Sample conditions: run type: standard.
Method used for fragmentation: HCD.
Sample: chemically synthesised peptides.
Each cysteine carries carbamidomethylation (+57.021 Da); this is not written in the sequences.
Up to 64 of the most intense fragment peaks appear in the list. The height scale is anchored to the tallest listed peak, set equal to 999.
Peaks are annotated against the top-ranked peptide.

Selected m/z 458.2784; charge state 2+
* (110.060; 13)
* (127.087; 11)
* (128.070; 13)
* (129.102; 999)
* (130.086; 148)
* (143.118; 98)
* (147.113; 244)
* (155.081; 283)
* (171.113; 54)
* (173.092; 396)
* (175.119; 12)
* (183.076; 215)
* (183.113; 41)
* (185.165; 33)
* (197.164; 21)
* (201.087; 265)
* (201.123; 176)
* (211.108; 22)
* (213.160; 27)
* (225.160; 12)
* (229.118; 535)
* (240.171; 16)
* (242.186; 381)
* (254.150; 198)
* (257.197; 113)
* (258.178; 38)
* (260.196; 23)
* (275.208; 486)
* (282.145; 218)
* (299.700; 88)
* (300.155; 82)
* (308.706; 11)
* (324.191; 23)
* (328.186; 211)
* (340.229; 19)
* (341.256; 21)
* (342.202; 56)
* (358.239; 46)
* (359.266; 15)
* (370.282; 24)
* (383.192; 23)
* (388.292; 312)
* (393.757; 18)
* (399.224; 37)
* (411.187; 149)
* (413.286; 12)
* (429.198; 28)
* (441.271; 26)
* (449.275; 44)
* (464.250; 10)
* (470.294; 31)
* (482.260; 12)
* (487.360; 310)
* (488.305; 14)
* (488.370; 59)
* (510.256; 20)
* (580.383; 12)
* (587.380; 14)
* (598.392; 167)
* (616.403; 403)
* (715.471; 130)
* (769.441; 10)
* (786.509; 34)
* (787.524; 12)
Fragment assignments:
129.102  y1-H2O
130.086  y1-NH3
143.118  internal-AV-CO
147.113  y1
171.113  internal-AV
173.092  a2
183.076  b2-H2O
185.165  internal-VL-CO
201.087  b2
201.123  internal-VE-CO
211.108  internal-VE-H2O
213.160  internal-VL
229.118  internal-VE
242.186  internal-LK
257.197  y2-H2O
258.178  y2-NH3
275.208  y2
282.145  b3-H2O
299.700  y5-H2O²⁺
300.155  b3
308.706  y5²⁺
324.191  internal-EVL-H2O
328.186  internal-VEV
341.256  internal-VLK
342.202  internal-EVL
358.239  y6²⁺
370.282  y3-H2O
388.292  y3
393.757  y7²⁺
399.224  internal-AVEV
411.187  b4-H2O
429.198  b4
441.271  internal-VEVL
449.275  p-H2O²⁺
470.294  internal-EVLK
487.360  y4
510.256  b5-H2O
598.392  y5-H2O
616.403  y5
715.471  y6
769.441  b7
786.509  y7
Proposed peptide: EAVEVLKK [99%]
Formula: C41H74N10O13 | Error: -1.6 ppm | Bond coverage: 7 of 7 | Neutral mass: 914.542 Da